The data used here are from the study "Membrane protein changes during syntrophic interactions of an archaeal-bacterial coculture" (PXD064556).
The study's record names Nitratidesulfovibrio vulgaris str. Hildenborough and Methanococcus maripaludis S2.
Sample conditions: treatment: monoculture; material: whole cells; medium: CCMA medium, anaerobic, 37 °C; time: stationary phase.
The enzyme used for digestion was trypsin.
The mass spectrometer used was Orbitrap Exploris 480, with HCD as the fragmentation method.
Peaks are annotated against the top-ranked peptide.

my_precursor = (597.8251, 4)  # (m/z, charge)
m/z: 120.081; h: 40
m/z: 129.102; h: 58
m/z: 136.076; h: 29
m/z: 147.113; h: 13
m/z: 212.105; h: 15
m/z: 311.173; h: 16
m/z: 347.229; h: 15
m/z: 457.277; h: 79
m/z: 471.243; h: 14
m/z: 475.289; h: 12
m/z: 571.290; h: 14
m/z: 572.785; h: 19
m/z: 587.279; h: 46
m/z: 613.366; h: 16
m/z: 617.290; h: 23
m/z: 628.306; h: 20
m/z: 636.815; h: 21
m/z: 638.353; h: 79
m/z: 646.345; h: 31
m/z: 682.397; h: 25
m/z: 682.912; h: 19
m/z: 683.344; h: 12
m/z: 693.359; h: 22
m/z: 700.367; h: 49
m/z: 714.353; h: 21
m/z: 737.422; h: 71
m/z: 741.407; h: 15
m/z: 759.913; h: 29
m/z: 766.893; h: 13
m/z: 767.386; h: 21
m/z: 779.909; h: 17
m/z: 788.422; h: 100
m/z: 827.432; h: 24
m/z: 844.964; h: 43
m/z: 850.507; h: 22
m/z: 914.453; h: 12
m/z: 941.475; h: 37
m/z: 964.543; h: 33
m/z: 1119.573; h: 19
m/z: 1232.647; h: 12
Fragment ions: y1 at 147.113, y4 at 457.277, y6 at 613.366, y11^2+ at 646.345, y13^2+ at 759.913, y14^2+ at 788.422, y15^2+ at 844.964, b6 at 587.279, b7 at 700.367, b14^2+ at 741.407, y1-18 at 129.102, y14-17^2+ at 779.909, b7-17 at 683.344, int. PN at 212.105, int. VPN at 311.173, immonium Y at 136.076
Candidate sequences:
* DGKQSAIIGNILRDMYGVPNVK	90%
Molecular formula: C104H174N30O32S; Error: +3.4 ppm; Intensity explained: 48%; Cleavages seen: 9 of 21; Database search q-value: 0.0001; Protein match: Small ribosomal subunit protein uS15 (rps15, Q6LWX5); Organism: Methanococcus maripaludis; Observed mass: 2387.271 Da; Order not fixed by the main ion series: D1-A6, N10-I11, L12-D14, M15-Y16, G17-V18, P19-V21
Likely co-fragmented peptide: IKEMDPLNIVYQLSK/3 at m/z 597.66, with y3 at 347.229, y4 at 475.289, y5 at 638.353, b6 at 714.353, y6 at 737.422, b7 at 827.432, y7 at 850.507, b8 at 941.475, y8 at 964.543